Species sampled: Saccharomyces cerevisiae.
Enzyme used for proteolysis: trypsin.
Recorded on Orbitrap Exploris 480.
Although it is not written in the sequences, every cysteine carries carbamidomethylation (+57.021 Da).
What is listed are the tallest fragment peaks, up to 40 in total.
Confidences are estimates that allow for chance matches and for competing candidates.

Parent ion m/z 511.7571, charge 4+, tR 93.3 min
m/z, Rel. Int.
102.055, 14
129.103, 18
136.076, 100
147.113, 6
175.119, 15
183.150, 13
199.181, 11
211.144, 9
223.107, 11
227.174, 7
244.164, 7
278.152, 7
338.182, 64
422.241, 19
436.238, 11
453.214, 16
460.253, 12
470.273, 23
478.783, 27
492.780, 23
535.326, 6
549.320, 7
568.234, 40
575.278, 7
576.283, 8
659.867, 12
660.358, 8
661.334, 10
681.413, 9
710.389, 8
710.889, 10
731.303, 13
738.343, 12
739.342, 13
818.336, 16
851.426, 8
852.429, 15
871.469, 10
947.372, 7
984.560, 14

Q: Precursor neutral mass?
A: 2042.999 Da, i.e. (m/z − 1.00728) × 4.

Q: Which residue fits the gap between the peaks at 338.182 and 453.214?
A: Gap of 115.032 observed, consistent with residue mass 115.027 for aspartate (D).

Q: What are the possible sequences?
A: KGTMKDPIIIESYDDYR
Conf.: 99%

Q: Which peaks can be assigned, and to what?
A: 102.055 immonium E, 136.076 immonium Y, 175.119 y1, 183.150 internal PI-CO, 199.181 internal II-CO, 211.144 internal PI, 227.174 internal II, 338.182 y2, 436.238 b8^2+, 453.214 y3, 492.780 b9^2+, 549.320 b10^2+, 568.234 y4, 661.334 b6, 731.303 y5, 818.336 y6, 871.469 b8, 947.372 y7, 984.560 b9

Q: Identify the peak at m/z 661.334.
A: Ion b6 is the peak at m/z 661.334: the first 6 residues (KGTMKD), charge 1+.